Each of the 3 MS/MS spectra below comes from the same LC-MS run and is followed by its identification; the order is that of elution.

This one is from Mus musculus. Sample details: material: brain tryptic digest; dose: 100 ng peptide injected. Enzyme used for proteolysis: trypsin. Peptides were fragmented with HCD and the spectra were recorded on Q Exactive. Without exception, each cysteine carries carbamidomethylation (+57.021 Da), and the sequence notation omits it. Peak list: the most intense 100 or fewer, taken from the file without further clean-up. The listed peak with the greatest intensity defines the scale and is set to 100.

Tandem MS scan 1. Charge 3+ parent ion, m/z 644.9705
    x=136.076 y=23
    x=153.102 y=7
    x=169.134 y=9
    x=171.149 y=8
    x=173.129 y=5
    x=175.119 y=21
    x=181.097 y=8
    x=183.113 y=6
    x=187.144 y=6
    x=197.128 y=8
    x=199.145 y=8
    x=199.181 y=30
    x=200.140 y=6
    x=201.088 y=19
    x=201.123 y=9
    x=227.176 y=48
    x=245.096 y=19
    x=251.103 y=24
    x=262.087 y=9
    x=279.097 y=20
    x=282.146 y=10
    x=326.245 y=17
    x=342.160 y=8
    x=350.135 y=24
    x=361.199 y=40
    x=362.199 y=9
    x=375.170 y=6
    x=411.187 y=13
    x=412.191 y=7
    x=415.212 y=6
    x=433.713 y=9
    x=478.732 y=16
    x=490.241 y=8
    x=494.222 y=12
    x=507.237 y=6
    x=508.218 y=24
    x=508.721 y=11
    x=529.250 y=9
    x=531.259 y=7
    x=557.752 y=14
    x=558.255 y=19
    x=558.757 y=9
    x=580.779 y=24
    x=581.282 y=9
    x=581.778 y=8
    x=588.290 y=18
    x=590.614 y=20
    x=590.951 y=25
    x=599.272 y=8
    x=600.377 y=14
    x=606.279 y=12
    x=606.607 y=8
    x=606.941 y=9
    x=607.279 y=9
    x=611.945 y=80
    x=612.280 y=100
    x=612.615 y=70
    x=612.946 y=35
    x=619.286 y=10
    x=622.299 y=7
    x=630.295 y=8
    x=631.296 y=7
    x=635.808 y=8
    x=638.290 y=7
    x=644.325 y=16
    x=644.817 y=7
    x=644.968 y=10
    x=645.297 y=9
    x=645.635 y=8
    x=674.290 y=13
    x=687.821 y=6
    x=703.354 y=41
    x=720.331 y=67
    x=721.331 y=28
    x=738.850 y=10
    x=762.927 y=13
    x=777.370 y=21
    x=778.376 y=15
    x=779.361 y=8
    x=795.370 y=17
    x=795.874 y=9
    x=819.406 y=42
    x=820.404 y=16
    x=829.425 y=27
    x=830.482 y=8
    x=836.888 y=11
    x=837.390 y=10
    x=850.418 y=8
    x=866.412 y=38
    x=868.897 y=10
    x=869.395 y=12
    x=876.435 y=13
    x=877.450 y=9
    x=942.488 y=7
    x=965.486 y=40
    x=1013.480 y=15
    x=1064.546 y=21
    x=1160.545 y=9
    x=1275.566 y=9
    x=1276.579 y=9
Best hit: VPM[Oxidation]NTVDFGHVTEEWR (high)
Elemental formula: C85H125N23O27S
Interpreted peaks: 175.119 y1 | 361.199 y2 | 490.241 y3 | 619.286 y4 | 720.331 y5 | 819.406 y6 | 478.732 y7^2+ | 1013.480 y8 | 507.237 y8^2+ | 1160.545 y9 | 580.779 y9^2+ | 1275.566 y10 | 638.290 y10^2+ | 687.821 y11^2+ | 795.370 y13^2+ | 868.897 y14^2+ | 611.945 y15^3+ | 197.128 b2 | 557.752 b10^2+ | 836.888 y14-CH4SO^2+ | 169.134 a2 | 644.968 prec^3+ | 362.199 y2 iso1 | 558.255 b10^2+ iso1 | 558.757 b10^2+ iso2 | 581.282 y9^2+ iso1 | 581.778 y9^2+ iso2 | 612.280 y15^3+ iso1 | 612.615 y15^3+ iso2 | 612.946 y15^3+ iso3 | 645.297 prec^3+ iso1 | 645.635 prec^3+ iso2 | 721.331 y5 iso1 | 795.874 y13^2+ iso1 | 820.404 y6 iso1 | 837.390 y14-CH4SO^2+ iso1 | 869.395 y14^2+ iso1 | 1276.579 y10 iso1

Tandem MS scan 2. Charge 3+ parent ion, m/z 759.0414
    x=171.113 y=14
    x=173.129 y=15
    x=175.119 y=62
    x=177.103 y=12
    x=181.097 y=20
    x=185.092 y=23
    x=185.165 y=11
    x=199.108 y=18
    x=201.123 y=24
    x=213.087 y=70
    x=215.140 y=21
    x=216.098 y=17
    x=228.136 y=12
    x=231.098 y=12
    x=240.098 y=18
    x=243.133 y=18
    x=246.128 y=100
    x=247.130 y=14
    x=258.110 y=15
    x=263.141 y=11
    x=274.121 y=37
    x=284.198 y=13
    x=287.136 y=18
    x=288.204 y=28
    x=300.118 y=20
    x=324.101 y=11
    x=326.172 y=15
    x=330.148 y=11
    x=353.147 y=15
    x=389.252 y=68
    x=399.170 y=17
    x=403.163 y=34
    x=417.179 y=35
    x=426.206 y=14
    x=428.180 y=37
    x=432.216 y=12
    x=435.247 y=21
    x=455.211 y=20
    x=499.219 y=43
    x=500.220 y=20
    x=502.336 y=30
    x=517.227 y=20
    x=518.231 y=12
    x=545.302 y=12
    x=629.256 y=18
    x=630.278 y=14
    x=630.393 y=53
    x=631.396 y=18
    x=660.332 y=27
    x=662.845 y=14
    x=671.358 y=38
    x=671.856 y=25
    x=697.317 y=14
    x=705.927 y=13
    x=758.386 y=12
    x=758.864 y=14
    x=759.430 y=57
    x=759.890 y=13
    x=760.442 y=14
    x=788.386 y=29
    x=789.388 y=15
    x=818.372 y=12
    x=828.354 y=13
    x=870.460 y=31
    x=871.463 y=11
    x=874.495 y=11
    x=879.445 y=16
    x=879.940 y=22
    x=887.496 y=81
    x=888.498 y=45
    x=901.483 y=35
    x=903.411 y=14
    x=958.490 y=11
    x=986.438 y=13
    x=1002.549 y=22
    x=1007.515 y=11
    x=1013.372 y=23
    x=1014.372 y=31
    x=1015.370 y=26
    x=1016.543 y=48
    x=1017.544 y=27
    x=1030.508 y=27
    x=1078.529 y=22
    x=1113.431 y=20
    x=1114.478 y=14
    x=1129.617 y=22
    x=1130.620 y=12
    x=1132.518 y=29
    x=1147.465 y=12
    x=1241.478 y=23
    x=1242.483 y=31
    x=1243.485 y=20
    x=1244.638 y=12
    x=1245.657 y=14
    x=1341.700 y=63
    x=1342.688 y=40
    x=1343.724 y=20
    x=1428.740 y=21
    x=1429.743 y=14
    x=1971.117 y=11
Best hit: AAMTEHYVTQLELQDLQER (high)
Elemental formula: C97H155N27O34S
Interpreted peaks: 175.119 y1 | 432.216 y3 | 545.302 y4 | 660.332 y5 | 788.386 y6 | 901.483 y7 | 1030.508 y8 | 274.121 b3 | 903.411 b8 | 1132.518 b10 | 287.136 y2-NH3 | 986.438 b9-H2O | 1114.478 b10-H2O | 246.128 a3 | 247.130 a3 iso1 | 789.388 y6 iso1
Likely interfering peptide: ETTGGAPTMSPDLEQEQLTIR (3+), giving 231.098 b2 | 288.204 y2 | 389.252 y3 | 502.336 y4 | 517.227 b6 | 630.393 y5 | 887.496 y7 | 1016.543 y8 | 1129.617 y9 | 1341.700 y11 | 1428.740 y12

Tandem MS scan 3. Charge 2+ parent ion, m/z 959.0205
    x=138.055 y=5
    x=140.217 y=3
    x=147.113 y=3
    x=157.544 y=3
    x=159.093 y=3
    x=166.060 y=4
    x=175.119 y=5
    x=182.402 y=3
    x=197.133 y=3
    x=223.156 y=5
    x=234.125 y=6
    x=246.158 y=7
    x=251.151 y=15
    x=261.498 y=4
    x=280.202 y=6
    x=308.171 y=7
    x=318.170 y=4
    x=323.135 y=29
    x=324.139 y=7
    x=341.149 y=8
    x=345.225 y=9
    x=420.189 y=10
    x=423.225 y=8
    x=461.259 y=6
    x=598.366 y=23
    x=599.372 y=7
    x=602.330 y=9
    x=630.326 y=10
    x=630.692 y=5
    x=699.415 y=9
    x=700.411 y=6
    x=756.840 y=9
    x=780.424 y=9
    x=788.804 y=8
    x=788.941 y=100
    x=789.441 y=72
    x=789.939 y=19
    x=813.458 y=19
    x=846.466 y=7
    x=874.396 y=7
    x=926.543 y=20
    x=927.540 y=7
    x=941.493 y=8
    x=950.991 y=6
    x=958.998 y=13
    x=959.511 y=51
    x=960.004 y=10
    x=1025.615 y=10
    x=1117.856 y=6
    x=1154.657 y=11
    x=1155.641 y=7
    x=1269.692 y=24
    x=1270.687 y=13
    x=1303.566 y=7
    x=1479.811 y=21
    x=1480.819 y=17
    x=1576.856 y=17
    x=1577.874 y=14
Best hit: EPNPPIDEVINTPGVVAR (high)
Elemental formula: C84H137N23O28
Interpreted peaks: 175.119 y1 | 246.158 y2 | 345.225 y3 | 598.366 y6 | 699.415 y7 | 813.458 y8 | 926.543 y9 | 1025.615 y10 | 1154.657 y11 | 1269.692 y12 | 1479.811 y14 | 1576.856 y15 | 788.941 y15^2+ | 341.149 b3 | 780.424 y15-NH3^2+ | 323.135 b3-H2O | 420.189 b4-H2O | 630.326 b6-H2O | 874.396 b8-H2O | 423.225 int. PPID | 324.139 b3-H2O iso1 | 599.372 y6 iso1 | 789.441 y15^2+ iso1 | 789.939 y15^2+ iso2 | 927.540 y9 iso1 | 1270.687 y12 iso1 | 1480.819 y14 iso1